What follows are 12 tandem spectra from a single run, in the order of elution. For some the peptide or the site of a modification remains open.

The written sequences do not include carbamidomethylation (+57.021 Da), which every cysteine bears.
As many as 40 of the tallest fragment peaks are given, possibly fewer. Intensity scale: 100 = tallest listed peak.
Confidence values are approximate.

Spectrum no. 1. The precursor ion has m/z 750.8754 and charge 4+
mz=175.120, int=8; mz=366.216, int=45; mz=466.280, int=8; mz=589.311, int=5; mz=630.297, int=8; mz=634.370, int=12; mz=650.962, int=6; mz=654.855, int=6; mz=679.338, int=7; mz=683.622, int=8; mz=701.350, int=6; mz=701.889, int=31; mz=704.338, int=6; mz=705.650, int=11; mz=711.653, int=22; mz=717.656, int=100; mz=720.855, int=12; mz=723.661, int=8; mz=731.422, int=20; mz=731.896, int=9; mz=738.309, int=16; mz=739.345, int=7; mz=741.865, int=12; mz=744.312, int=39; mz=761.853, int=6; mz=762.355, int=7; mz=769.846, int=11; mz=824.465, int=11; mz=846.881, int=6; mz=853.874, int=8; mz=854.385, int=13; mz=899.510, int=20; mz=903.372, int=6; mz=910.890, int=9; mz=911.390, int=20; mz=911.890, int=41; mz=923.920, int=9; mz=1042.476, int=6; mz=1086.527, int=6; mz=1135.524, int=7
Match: GGHNKIS[Phospho]PSGPGGSGPAPGPGPASPAPPAPPPR
Confidence: moderate, 70%
Not ruled out: GGHNKISPS[Phospho]GPGGSGPAPGPGPASPAPPAPPPR (very weak, 10%); GGHNKISPSGPGGS[Phospho]GPAPGPGPASPAPPAPPPR (very weak, 10%)
The fragments leave the site open.
Neutral mass: 2999.472 Da
What each peak is (top candidate): 175.12 [y1], 366.22 [y7 2+], 466.28 [y4], 634.37 [y6], 654.86 [y14 2+], 720.86 [b17-H3PO4 2+], 731.42 [y7], 731.90 [y16 2+], 769.85 [b17 2+], 846.88 [b19 2+], 899.51 [y9], 923.92 [b21 2+], 1042.48 [b24-H2O 2+], 1086.53 [b26-H3PO4 2+], 1135.52 [b26 2+]

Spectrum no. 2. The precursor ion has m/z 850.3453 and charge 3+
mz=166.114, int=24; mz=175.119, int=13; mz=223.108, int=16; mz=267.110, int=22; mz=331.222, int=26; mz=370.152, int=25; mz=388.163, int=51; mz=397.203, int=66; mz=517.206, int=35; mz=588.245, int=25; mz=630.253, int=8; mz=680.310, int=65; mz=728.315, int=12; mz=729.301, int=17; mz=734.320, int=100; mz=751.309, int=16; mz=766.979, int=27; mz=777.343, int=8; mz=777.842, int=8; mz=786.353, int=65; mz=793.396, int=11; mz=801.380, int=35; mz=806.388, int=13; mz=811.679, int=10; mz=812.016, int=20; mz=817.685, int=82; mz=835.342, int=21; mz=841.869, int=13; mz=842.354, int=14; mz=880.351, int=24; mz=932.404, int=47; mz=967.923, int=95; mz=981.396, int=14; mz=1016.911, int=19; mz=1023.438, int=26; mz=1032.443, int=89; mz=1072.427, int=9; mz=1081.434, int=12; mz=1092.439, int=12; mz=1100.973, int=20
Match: SYHEAYEPDYGGGYS[Phospho]PSYDRR
Confidence: very strong, 99%
Bonds covered: 10 of 20
Neutral mass: 2548.014 Da
What each peak is: 166.11 [y2 2+], 175.12 [y1], 223.11 [a2], 267.11 [internal HE], 331.22 [y2], 370.15 [b3-H2O], 388.16 [b3], 397.20 [y6 2+], 517.21 [b4], 588.25 [b5], 680.31 [y12-H3PO4 2+], 729.30 [y12 2+], 751.31 [b6], 766.98 [y19 3+], 786.35 [y14-H3PO4 2+], 793.40 [y6], 817.69 [precursor-H3PO4 3+], 835.34 [y14 2+], 880.35 [b7], 932.40 [y16-H3PO4 2+], 967.92 [y17-H3PO4 2+], 981.40 [y16 2+], 1016.91 [y17 2+], 1032.44 [y18-H3PO4 2+], 1072.43 [y18-H2O 2+], 1081.43 [y18 2+], 1092.44 [b9], 1100.97 [y19-H3PO4 2+]

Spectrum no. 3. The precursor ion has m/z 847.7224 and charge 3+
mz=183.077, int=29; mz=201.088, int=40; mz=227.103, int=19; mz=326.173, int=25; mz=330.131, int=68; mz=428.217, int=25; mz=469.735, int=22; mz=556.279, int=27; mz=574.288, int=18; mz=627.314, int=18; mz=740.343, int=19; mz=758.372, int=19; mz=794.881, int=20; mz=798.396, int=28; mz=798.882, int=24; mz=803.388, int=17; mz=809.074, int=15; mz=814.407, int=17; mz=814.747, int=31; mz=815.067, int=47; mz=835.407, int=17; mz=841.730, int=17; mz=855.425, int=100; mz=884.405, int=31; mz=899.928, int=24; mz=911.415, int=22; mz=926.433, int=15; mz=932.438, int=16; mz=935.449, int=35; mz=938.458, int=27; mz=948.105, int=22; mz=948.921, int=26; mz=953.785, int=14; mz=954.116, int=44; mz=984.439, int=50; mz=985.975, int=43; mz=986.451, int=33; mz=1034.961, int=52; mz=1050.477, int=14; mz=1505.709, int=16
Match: [Gln->pyro-Glu]-QLTFTAEDSGKESKT[Phospho]PPAEGQEK
Confidence: moderate, 80%
Not ruled out: [Gln->pyro-Glu]-QLTFTAEDSGKES[Phospho]KTPPAEGQEK (very weak, 5%)
The fragments leave the site open.
Neutral mass: 2540.145 Da
What each peak is (top candidate): 183.08 [internal AE-H2O], 201.09 [internal AE], 326.17 [b3], 428.22 [y8 2+], 469.74 [y9-H3PO4 2+], 556.28 [b5-H2O], 574.29 [b5], 627.31 [b6-H2O], 758.37 [y7], 794.88 [b15-H3PO4 2+], 815.07 [precursor-H3PO4 3+], 835.41 [y16-H3PO4 2+], 855.43 [y8], 884.41 [y16 2+], 899.93 [y17-H3PO4 2+], 935.45 [y18-H3PO4 2+], 938.46 [y9-H3PO4], 948.92 [y17 2+], 984.44 [y18 2+], 985.98 [y19-H3PO4 2+], 1034.96 [y19 2+], 1505.71 [b14]

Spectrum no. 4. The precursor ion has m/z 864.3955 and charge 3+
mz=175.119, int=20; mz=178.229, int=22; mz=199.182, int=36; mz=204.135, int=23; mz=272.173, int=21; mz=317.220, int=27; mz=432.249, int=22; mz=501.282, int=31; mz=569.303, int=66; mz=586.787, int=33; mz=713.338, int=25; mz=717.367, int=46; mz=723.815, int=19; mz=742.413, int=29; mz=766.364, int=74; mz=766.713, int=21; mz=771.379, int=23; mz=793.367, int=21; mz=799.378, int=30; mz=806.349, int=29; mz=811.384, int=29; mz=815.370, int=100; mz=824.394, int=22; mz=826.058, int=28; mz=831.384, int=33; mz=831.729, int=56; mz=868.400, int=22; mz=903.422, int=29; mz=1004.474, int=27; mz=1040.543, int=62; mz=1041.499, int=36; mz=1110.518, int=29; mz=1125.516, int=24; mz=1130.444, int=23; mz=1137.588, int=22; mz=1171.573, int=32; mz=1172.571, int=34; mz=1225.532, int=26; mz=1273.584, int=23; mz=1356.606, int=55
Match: LLNS[Phospho]TNRDDEDTPPNSPNVDLGK
Confidence: weak, 55%
Not ruled out: LLNSTNRDDEDT[Phospho]PPNSPNVDLGK (very weak, 20%); LLNST[Phospho]NRDDEDTPPNSPNVDLGK (very weak, 15%)
The fragments leave the site open.
Neutral mass: 2590.165 Da
What each peak is (top candidate): 199.18 [a2], 204.14 [y2], 317.22 [y3], 432.25 [y4], 569.30 [y11 2+], 742.41 [y7], 799.38 [y15 2+], 831.73 [precursor-H3PO4 3+], 1040.54 [y10], 1137.59 [y11], 1356.61 [b12-H3PO4]

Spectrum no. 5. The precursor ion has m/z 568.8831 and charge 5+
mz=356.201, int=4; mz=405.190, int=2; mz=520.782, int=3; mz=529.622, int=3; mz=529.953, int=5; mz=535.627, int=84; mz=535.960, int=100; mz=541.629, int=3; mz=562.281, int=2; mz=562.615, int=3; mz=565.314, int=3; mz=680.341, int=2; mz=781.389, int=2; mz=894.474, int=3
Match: [Gln->pyro-Glu]-QCWREKPYERPSFAQILVS[Phospho]LNR
Confidence: weak, 55%
Neutral mass: 2839.379 Da
What each peak is: 781.39 [y6], 894.47 [y7]

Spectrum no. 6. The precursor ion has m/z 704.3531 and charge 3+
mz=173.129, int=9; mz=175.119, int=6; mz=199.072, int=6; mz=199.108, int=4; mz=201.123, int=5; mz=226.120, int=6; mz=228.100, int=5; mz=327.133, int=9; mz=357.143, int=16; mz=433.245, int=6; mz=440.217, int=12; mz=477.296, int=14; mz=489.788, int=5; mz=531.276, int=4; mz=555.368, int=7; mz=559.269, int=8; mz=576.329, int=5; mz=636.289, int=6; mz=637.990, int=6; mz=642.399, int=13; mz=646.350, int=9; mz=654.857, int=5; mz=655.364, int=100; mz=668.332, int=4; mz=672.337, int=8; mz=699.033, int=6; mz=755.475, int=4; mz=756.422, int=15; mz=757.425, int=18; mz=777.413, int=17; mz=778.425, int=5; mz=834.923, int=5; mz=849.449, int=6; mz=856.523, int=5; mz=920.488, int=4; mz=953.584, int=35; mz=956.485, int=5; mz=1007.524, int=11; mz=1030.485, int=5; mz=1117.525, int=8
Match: AKEVAEVS[Phospho]PLSAANM[Oxidation]SIAVK
Confidence: weak, 60%
Neutral mass: 2110.037 Da
What each peak is: 646.35 [y6-H2O], 778.43 [y7], 849.45 [y8], 920.49 [y9], 1007.52 [y10]

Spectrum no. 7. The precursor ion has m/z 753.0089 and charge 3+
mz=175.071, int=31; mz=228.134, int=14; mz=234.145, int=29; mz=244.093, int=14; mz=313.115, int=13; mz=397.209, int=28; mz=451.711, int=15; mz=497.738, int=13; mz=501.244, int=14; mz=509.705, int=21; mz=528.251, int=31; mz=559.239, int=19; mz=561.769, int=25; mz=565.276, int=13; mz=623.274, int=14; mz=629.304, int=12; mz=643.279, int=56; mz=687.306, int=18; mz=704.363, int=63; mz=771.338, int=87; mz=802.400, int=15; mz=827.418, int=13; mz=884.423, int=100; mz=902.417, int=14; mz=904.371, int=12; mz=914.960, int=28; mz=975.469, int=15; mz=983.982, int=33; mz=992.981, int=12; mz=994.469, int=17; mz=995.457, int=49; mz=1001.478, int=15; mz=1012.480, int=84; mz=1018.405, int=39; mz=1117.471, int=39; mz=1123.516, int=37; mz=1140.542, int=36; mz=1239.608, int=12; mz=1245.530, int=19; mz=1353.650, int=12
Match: SSSS[Phospho]PQHLNVQQLQDMYSK
Confidence: moderate, 65%
Not ruled out: SSS[Phospho]SPQHLNVQQLQDMYSK (very weak, 30%)
The fragments leave the site open.
Neutral mass: 2256.005 Da
What each peak is (top candidate): 175.07 [b2], 228.13 [internal LN], 234.15 [y2], 244.09 [b3-H2O], 397.21 [y3], 497.74 [y8-H2O 2+], 509.71 [b9 2+], 528.25 [y4], 559.24 [b10 2+], 561.77 [y9-H2O 2+], 623.27 [b11 2+], 643.28 [y5], 771.34 [y6], 802.40 [y13 2+], 884.42 [y7], 914.96 [y15 2+], 992.98 [y17-H3PO4 2+], 994.47 [y8-H2O], 995.46 [y8-NH3], 1012.48 [y8], 1018.41 [b9], 1117.47 [b10], 1123.52 [y9-NH3], 1140.54 [y9], 1239.61 [y10], 1245.53 [b11], 1353.65 [y11]

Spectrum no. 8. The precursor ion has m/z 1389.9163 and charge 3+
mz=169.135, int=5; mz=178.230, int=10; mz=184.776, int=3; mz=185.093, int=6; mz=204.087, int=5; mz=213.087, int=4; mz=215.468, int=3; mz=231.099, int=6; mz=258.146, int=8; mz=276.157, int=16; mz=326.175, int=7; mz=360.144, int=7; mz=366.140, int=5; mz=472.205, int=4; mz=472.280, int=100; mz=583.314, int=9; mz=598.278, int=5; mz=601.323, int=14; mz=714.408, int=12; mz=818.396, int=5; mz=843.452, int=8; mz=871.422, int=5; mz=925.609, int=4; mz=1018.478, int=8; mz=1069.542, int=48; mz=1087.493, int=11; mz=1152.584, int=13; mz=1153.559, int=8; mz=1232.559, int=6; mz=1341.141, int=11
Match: ETEVSKGSAES[Phospho]PDEGITTTEGEGECEQT[Phospho]PEELEPVEK
Confidence: moderate, 65%
Neutral mass: 4166.727 Da
What each peak is: 213.09 [b2-H2O], 231.10 [b2], 258.15 [y2-H2O], 276.16 [y2], 326.18 [internal EPV], 360.14 [b3], 472.28 [y4], 583.31 [y5-H2O], 598.28 [internal PEELE], 601.32 [y5], 714.41 [y6], 818.40 [b8], 843.45 [y7], 871.42 [b9-H2O], 1018.48 [b10], 1069.54 [y9], 1087.49 [b11-H3PO4], 1152.58 [y10-H3PO4], 1232.56 [y10-H2O]

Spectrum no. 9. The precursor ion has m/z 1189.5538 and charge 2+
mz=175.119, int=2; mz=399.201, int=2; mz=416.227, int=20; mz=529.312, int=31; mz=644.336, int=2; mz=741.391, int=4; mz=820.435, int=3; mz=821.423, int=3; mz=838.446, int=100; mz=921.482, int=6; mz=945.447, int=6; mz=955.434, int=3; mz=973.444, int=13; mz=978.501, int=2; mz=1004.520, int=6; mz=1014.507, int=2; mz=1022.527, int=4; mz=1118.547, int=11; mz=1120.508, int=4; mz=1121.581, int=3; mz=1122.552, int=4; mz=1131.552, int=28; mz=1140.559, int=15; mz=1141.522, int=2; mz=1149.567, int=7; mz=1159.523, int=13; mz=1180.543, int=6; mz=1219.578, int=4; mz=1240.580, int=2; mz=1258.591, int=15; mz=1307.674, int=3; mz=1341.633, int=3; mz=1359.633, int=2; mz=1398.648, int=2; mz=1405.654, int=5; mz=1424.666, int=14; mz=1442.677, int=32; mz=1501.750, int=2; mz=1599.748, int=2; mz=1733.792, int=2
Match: SFGSGTELGHWVTT[Phospho]PPDIPGSR
Confidence: very strong, 99%
Bonds covered: 11 of 21
Neutral mass: 2377.093 Da
What each peak is: 175.12 [y1], 399.20 [y4-NH3], 416.23 [y4], 529.31 [y5], 644.34 [y6], 741.39 [y7], 820.44 [y8-H2O], 821.42 [y8-NH3], 838.45 [y8], 921.48 [y9-H3PO4], 945.45 [a10], 955.43 [b10-H2O], 973.44 [b10], 1022.53 [y10-H3PO4], 1120.51 [y10], 1140.56 [precursor-H3PO4 2+], 1141.52 [b11-H2O], 1159.52 [b11], 1180.54 [precursor-H2O 2+], 1219.58 [y11], 1240.58 [b12-H2O], 1258.59 [b12], 1307.67 [y12-H3PO4], 1341.63 [b13-H2O], 1359.63 [b13], 1405.65 [y12], 1442.68 [b14-H3PO4], 1501.75 [y14-H3PO4], 1599.75 [y14]

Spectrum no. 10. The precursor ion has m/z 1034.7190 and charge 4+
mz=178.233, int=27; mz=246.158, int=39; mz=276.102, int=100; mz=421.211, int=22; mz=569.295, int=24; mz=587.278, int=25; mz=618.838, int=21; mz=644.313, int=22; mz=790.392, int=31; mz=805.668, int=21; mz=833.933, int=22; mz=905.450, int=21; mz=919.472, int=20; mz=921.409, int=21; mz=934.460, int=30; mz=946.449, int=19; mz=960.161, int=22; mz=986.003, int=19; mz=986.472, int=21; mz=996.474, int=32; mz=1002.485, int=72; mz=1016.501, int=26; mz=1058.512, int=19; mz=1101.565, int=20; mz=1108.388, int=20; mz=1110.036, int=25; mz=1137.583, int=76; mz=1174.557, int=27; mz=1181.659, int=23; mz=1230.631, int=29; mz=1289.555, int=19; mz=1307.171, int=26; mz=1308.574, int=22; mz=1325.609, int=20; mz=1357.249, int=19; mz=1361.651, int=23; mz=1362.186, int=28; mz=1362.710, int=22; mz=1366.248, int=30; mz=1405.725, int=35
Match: EPSGNHT[Phospho]PPQLS[Phospho]PSLSQSTYTTGGSLDVPHIIMQGDAR
Confidence: very weak, 20%
Not ruled out: EPS[Phospho]GNHTPPQLS[Phospho]PSLSQSTYTTGGSLDVPHIIMQGDAR (very weak, 10%)
The fragments leave the site open.
Neutral mass: 4134.847 Da
What each peak is (top candidate): 246.16 [y2], 569.30 [y10 2+], 618.84 [y11 2+], 790.39 [y7], 934.46 [y18 2+], 1108.39 [b10-NH3], 1110.04 [y21 2+], 1137.58 [y10]

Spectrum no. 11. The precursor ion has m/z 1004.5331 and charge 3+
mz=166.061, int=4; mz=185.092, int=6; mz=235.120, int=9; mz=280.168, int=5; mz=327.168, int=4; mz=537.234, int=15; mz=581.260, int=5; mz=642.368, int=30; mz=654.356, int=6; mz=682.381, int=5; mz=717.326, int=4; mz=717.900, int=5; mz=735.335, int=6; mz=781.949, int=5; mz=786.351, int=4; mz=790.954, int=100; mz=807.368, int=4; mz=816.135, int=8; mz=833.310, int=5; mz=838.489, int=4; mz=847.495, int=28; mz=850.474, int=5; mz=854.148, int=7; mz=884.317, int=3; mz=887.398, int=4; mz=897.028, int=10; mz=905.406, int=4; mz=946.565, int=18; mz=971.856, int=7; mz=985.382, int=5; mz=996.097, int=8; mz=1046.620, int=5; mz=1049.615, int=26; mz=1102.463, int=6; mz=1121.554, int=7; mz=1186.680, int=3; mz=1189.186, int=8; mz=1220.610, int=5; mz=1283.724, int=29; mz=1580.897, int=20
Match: [Gln->pyro-Glu]-QEINS[Phospho]PTSTVVVIPSIPHPSLNHGLLAK
Confidence: strong, 90%
Bonds covered: 11 of 27
Neutral mass: 3010.577 Da
What each peak is: 185.09 [internal PS], 235.12 [internal PH], 537.23 [b5-H3PO4], 642.37 [y12 2+], 735.34 [b7-H3PO4], 781.95 [y15-H2O 2+], 790.95 [y15 2+], 833.31 [b7], 838.49 [y16-H2O 2+], 847.50 [y16 2+], 897.03 [y17 2+], 946.57 [y18 2+], 996.10 [y19 2+], 1046.62 [y20 2+], 1049.62 [y10], 1121.55 [b11-H3PO4], 1186.68 [y11], 1189.19 [y23 2+], 1220.61 [b12-H3PO4], 1283.72 [y12], 1580.90 [y15]

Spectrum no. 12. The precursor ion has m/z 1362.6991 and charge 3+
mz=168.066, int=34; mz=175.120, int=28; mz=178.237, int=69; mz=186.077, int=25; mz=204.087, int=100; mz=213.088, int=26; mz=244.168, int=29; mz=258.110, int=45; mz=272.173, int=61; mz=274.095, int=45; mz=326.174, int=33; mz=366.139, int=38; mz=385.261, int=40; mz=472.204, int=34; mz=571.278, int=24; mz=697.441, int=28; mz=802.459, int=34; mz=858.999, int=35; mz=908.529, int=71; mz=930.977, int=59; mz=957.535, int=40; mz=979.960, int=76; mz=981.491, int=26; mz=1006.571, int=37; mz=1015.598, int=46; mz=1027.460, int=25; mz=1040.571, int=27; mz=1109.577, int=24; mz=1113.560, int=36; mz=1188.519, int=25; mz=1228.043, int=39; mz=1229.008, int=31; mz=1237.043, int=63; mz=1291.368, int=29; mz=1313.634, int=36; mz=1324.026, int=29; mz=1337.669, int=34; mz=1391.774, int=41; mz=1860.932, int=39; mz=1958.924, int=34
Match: SAPVLIHTSKPFLPDIVLTPLS[Phospho]DELS[Phospho]DIDDAQILPR
Confidence: strong, 90%
Bonds covered: 9 of 35
Neutral mass: 4085.075 Da
What each peak is: 175.12 [y1], 272.17 [y2], 326.17 [internal LPD], 385.26 [y3], 697.44 [y6], 802.46 [b15 2+], 859.00 [b16 2+], 908.53 [b17 2+], 979.96 [y17-H3PO4 2+], 1006.57 [b19-H2O 2+], 1015.60 [b19 2+], 1040.57 [y9], 1958.92 [y17-H3PO4]

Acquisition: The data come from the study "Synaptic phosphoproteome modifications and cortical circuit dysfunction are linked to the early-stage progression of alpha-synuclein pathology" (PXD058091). Taxonomy: Mus musculus. Experimental condition: strain: C57; material: sensorimotor cortex homogenate; treatment: alpha-synuclein preformed fibrils; time: 3 months post-injection; extract: phosphopeptide enrichment (PolyMAC). Cleaved with trypsin. Precursors were fragmented using HCD; instrument: Orbitrap Fusion Lumos.